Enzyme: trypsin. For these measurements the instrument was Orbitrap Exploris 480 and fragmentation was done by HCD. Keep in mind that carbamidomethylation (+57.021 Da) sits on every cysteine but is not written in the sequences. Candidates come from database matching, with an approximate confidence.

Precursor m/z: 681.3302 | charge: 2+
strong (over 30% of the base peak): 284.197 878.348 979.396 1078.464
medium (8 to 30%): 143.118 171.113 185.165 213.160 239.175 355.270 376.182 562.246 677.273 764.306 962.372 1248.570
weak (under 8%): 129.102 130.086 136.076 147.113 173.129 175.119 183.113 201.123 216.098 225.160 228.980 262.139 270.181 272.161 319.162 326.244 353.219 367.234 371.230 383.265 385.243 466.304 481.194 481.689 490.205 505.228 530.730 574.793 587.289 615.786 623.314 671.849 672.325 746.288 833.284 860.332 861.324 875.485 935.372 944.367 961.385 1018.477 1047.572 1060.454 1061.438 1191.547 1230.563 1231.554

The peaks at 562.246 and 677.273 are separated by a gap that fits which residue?
The residue matching the gap of 115.027 is aspartate (D), residue mass 115.027.

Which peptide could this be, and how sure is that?
1. LGLVTNSDGEGGDK (high)

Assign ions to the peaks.
129.102 y1-H2O
130.086 y1-NH3
143.118 a2
147.113 y1
171.113 b2
173.129 int VT-CO
183.113 int VT-H2O
185.165 int LV-CO
201.123 int VT
213.160 int LV
216.098 int TN
262.139 y2
270.181 int GLV
284.197 b3
319.162 y3
355.270 a4
371.230 int GLVT
376.182 y4
383.265 b4
466.304 b5-H2O
481.194 y10-H2O++
481.689 y10-NH3++
490.205 y10++
505.228 y5
530.730 y11-H2O++
562.246 y6
615.786 y13-H2O++
672.325 precursor-H2O++
677.273 y7
746.288 y8-H2O
764.306 y8
860.332 y9-H2O
861.324 y9-NH3
878.348 y9
961.385 y10-H2O
962.372 y10-NH3
979.396 y10
1060.454 y11-H2O
1061.438 y11-NH3
1078.464 y11
1191.547 y12
1230.563 y13-H2O
1248.570 y13

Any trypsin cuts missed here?
No missed sites.

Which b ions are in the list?
b2, b3 and b4.